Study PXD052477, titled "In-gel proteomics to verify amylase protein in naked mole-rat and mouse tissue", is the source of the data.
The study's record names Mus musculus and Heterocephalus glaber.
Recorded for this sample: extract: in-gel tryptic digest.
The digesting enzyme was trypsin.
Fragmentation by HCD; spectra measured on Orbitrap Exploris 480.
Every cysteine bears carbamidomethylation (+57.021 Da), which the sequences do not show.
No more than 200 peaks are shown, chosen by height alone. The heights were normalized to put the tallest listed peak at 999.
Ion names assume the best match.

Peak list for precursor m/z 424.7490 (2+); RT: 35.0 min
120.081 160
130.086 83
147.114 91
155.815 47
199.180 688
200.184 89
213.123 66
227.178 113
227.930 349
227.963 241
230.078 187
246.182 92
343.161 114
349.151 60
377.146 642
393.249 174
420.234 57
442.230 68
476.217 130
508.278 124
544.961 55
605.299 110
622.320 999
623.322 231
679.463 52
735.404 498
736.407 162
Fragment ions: 120.081 is imm(F), 130.086 is y1-NH3+, 147.114 is y1+, 199.180 is a2+, 200.184 is a2+ isotope, 227.178 is b2+, 230.078 is internal ND, 246.182 is y2+, 343.161 is internal IND, 377.146 is internal NDF, 393.249 is y3+, 476.217 is internal NDFV, 508.278 is y4+, 605.299 is y5-NH3+, 622.320 is y5+, 623.322 is y5+ isotope, 735.404 is y6+, 736.407 is y6+ isotope
Ranked matches: {"LINDFVK": 0.99}
Modified residues: none
Molecular formula: C40H65N9O11
Mass error: +3.6 ppm
Share of listed intensity explained: 83%
Backbone bonds with an ion: 6 of 6
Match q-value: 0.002
Stretches of unproven order: none